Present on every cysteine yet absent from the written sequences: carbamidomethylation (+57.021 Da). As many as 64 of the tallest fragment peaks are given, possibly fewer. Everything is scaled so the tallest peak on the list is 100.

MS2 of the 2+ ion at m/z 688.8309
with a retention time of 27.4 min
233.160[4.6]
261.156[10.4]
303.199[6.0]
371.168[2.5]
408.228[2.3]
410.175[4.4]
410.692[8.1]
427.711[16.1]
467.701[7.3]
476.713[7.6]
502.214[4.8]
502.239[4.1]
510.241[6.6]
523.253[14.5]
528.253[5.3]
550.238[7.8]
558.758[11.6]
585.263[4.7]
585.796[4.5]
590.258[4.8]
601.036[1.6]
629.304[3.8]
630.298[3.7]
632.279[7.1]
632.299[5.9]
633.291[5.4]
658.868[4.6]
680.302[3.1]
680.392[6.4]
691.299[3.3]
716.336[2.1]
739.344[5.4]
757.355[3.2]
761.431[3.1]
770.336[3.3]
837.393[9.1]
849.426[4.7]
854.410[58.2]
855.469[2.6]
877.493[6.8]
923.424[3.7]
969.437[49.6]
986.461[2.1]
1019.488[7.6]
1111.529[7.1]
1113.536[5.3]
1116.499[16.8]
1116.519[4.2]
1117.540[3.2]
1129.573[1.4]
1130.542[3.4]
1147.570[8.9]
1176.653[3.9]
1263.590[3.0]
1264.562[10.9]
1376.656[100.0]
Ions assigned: a2 = 233.160 | b2 = 261.156 | b3 = 408.228 | y7²⁺ = 427.711 | y8-NH3²⁺ = 476.713 | y4-H2O = 510.241 | b4 = 523.253 | y4 = 528.253 | y9-NH3²⁺ = 550.238 | y9²⁺ = 558.758 | y5 = 629.304 | y10²⁺ = 632.299 | internal PQTHTD = 680.302 | y6-H2O = 739.344 | y6 = 757.355 | y7-NH3 = 837.393 | b7 = 849.426 | y7 = 854.410 | y8 = 969.437 | b8 = 986.461 | y9 = 1116.499 | y10 = 1263.590 | p = 1376.656
Putative peptide: IFFDPQTHTDR (prob. 99%)
Modified residues: none
Formula: C62H89N17O19
Mass error: -3.5 ppm
Intensity explained: 69%
Bonds covered: 8 of 10
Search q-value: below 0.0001
Source protein: Adenine deaminase (CCNA_03284, B8H3Z4)
Protein positions: 105-115
Taxon: Caulobacter vibrioides
Specificity: one end was not made by the enzyme

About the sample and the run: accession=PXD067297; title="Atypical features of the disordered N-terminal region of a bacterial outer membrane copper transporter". The sample is from Caulobacter vibrioides NA1000. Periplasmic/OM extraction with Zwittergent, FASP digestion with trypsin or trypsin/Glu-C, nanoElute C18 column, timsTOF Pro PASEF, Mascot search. Experimental condition: strain: NA1000; medium: PYE. Protein cleavage by trypsin. Run on timsTOF Pro.